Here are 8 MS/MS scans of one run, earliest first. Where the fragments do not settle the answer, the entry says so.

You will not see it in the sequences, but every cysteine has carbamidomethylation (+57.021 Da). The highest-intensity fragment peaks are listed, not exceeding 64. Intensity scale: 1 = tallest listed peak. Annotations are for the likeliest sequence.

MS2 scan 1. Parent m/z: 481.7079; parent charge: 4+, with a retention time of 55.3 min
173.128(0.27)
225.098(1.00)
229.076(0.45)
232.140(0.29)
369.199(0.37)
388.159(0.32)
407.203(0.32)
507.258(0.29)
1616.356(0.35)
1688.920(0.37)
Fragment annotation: 225.098 [b2]; 232.140 [y2]; 369.199 [y3]; 388.159 [b3]; 407.203 [y7²⁺]; 507.258 [y9²⁺]
Leading candidate: SHYNS[Phospho]QNSLNSDKHGR, 0.80

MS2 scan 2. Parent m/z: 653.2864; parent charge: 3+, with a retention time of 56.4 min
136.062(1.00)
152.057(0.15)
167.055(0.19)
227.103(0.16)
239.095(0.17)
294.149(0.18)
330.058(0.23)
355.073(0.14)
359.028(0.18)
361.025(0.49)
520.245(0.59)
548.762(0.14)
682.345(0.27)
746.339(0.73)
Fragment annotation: 294.149 [y2]; 520.245 [y4]; 682.345 [y6-CH4SO]; 746.339 [y6]
Leading candidate: KVSKDEENTT[Phospho]PEPEM[Oxidation]K, 0.40; or KVSKDEENT[Phospho]TPEPEM[Oxidation]K, 0.10; or KVS[Phospho]KDEENTTPEPEM[Oxidation]K, 0.10

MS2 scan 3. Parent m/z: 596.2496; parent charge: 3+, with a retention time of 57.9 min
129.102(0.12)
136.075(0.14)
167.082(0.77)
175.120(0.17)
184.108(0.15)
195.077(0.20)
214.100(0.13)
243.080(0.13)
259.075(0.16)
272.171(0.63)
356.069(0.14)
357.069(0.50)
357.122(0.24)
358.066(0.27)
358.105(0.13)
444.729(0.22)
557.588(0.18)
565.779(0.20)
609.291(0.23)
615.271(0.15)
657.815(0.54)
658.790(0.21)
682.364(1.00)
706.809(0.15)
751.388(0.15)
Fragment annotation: 175.120 [y1]; 243.080 [b2-NH3]; 272.171 [y2]; 357.122 [b3-H2O]; 358.105 [b3-NH3]; 444.729 [y8-H3PO4²⁺]; 565.779 [y11-H3PO4²⁺]; 609.291 [y12-H3PO4²⁺]; 657.815 [y13-H3PO4²⁺]; 682.364 [y6]; 706.809 [y13²⁺]; 751.388 [y7-H3PO4]
Leading candidate: QMDPSGGQHS[Phospho]PNAQPR, 0.99
Chemical formula: C68H108N25O28PS | Calculated monoisotopic mass: 1785.7254 Da | Intensity explained: 55% | Bond coverage: 4 of 15 | Protein: DAF-15 (daf-15, Q68TI8) | Protein's organism: Caenorhabditis elegans | Stretches of unproven order: Q1-D3, P4-S10, P11-Q14

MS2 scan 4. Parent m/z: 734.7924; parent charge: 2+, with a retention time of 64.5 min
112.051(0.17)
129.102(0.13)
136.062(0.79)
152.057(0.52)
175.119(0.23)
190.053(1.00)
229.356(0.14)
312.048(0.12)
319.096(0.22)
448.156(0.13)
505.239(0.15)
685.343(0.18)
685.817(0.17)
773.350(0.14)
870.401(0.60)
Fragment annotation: 175.119 [y1]; 190.053 [b1]; 319.096 [b2]; 773.350 [y7]; 870.401 [y8]
Leading candidate: [Acetyl]-M[Oxidation]EIS[Phospho]PGSSTHER, 0.90
Chemical formula: C55H90N17O26PS | Calculated monoisotopic mass: 1467.5701 Da | Intensity explained: 47% | Bond coverage: 5 of 11 | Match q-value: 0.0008 | Protein: Cyclin-dependent kinase 12 (cdk-12, P46551) | Protein's organism: Caenorhabditis elegans | Stretches of unproven order: I3-S4, G6-E11

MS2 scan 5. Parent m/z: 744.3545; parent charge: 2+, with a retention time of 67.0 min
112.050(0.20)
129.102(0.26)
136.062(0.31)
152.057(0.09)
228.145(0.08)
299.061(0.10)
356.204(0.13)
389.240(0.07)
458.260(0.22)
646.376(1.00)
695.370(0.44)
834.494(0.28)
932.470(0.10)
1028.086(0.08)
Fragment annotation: 129.102 [y1-H2O]; 228.145 [b2]; 356.204 [b3]; 389.240 [y3]; 458.260 [y4-H3PO4]; 695.370 [precursor-H3PO4²⁺]; 834.494 [b8-H3PO4]; 932.470 [b8]
Leading candidate: ARQPS[Phospho]IAKS[Phospho]LEK, 0.90
Chemical formula: C57H104N18O24P2 | Calculated monoisotopic mass: 1486.6946 Da | Intensity explained: 47% | Bond coverage: 4 of 11 | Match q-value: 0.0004 | Protein: Uncharacterized helicase C28H8.3 (C28H8.3, Q09475) | Protein's organism: Caenorhabditis elegans | Stretches of unproven order: A1-R2, P4-K8, L10-K12

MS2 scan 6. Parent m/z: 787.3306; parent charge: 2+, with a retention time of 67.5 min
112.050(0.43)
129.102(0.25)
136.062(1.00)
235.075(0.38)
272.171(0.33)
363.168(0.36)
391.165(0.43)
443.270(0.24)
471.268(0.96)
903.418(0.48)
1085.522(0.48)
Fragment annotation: 235.075 [b2]; 272.171 [y2]; 363.168 [a4]; 391.165 [b4]; 903.418 [y9]; 1085.522 [y11-H3PO4]
Leading candidate: M[Oxidation]SGVIS[Phospho]PDGSSSTPR, 0.90
Chemical formula: C59H101N18O28PS | Calculated monoisotopic mass: 1572.6491 Da | Intensity explained: 46% | Bond coverage: 4 of 14 | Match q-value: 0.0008 | Protein: SH3 domain-containing protein (pix-1, Q21430) | Protein's organism: Caenorhabditis elegans | Stretches of unproven order: M1-S2, G3-V4, I5-S6, P7-T13, P14-R15

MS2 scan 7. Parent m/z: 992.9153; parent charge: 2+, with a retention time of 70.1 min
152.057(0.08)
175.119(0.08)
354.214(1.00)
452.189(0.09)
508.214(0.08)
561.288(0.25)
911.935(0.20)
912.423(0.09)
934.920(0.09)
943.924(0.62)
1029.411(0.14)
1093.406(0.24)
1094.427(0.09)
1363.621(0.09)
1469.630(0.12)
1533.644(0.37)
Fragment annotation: 175.119 [y1]; 354.214 [b4-H3PO4]; 452.189 [b4]; 508.214 [y4]; 943.924 [precursor-H3PO4²⁺]; 1029.411 [y9-CH4SO]; 1093.406 [y9]; 1469.630 [y13-CH4SO]; 1533.644 [y13]
Leading candidate: KAAT[Phospho]PTLEPDEEDAM[Oxidation]DR, 0.90
Chemical formula: C77H126N21O36PS | Calculated monoisotopic mass: 1983.8133 Da | Intensity explained: 75% | Bond coverage: 4 of 16 | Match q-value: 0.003 | Protein: Putative stoned B-like protein (unc-41, P90761) | Protein's organism: Caenorhabditis elegans | Stretches of unproven order: K1-T4, P5-E8, P9-D13, A14-D16

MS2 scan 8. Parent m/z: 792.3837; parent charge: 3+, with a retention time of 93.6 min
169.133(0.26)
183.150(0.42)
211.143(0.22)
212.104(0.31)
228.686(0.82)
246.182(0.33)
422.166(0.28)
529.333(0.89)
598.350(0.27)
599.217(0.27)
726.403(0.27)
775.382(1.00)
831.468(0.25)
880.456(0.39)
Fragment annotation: 183.150 [internal-PL-CO]; 211.143 [internal-PL]; 212.104 [internal-PN]; 246.182 [y2]; 529.333 [y5]; 598.350 [y6-H3PO4]; 599.217 [b6-NH3]; 726.403 [y16-H3PO4²⁺]; 775.382 [y16²⁺]; 831.468 [y18-H3PO4²⁺]; 880.456 [y18²⁺]
Leading candidate: DGPNMTPLPVATAGGGDKS[Phospho]PSVVK, 0.55

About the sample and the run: The biological material was derived from Caenorhabditis elegans. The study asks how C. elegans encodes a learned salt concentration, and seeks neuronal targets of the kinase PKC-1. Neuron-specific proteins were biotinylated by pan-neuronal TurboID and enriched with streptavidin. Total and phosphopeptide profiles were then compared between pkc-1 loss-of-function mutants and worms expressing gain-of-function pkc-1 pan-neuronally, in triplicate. Experimental condition: material: whole animals, neuronal proteins labelled by TurboID; genotype: pkc-1(nj3) loss of function; pan-neuronal TurboID; time: young adult; extract: streptavidin-enriched proteins, phosphopeptides. Digestion was done with trypsin. Note that the data were acquired on Q Exactive HF with HCD fragmentation.